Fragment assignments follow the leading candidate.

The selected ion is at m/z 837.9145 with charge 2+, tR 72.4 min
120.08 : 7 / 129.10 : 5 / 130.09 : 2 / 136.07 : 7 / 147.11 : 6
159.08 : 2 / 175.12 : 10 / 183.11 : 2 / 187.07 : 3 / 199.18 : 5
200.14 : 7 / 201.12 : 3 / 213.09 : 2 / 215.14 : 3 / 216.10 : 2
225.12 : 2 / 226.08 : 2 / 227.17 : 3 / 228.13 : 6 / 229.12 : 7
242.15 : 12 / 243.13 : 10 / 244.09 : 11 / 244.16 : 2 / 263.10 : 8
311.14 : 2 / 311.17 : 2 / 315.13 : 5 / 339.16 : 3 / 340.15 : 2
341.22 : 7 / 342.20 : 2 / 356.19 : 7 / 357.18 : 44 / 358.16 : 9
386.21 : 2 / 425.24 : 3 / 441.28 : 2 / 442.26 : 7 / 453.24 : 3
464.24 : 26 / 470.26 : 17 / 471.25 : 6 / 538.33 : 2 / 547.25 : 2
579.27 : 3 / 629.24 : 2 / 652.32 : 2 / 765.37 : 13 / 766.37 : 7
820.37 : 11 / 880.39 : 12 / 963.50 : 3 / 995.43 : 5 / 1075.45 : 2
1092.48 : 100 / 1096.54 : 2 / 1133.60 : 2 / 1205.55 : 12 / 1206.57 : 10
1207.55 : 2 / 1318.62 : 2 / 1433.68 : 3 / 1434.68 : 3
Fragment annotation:
y1: 175.12
y4: 464.24
y5: 579.27
y7: 765.37
y8: 880.39
y9: 995.43
y10: 1092.48
y11: 1205.55
y13: 1433.68
b2: 242.15
b3: 357.18
b4: 470.26
b10: 1096.54
y10-NH3: 1075.45
b2-NH3: 225.12
b3-H2O: 339.16
b3-NH3: 340.15
b4-NH3: 453.24
a4: 442.26
int. LL-CO: 199.18
int. N[Deamidated]L-CO: 201.12
int. PD: 213.09
int. QN[Deamidated]-CO: 216.10
int. LL: 227.17
int. N[Deamidated]L: 229.12
int. QN[Deamidated]: 244.09
int. N[Deamidated]LL: 342.20
int. PDDSVD: 629.24
y13 13C: 1434.68
Plausible peptides:
1) IQN[Deamidated]LLPDDSVDSTTR (prob. 0.90)
2) IQ[Deamidated]NLLPDDSVDSTTR (prob. 0.10)
The fragments leave the site open.
Calculated mass: 1673.8108 Da; Explained intensity: 67%; Protein: Serpin B10 (SERPINB10, P48595); Stretches of unproven order: I1-Q2, S9-V10, S12-T14

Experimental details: The analysed material came from Homo sapiens. Archaeological human dental calculus was analysed by shotgun proteomics to detect the milk whey protein beta-lactoglobulin as a direct, species-specific biomarker of dairy consumption. Individuals from many historic populations spanning the Bronze Age to the 19th century were surveyed. This dataset holds the Q Exactive runs of calculus extracts together with extraction and instrument blanks. Sample details: method: Q Exactive, nanoUPLC C18, data-dependent MS/MS; material: archaeological dental calculus; extract: FASP tryptic peptides. The digesting enzyme was trypsin. Fragment ions were generated by HCD.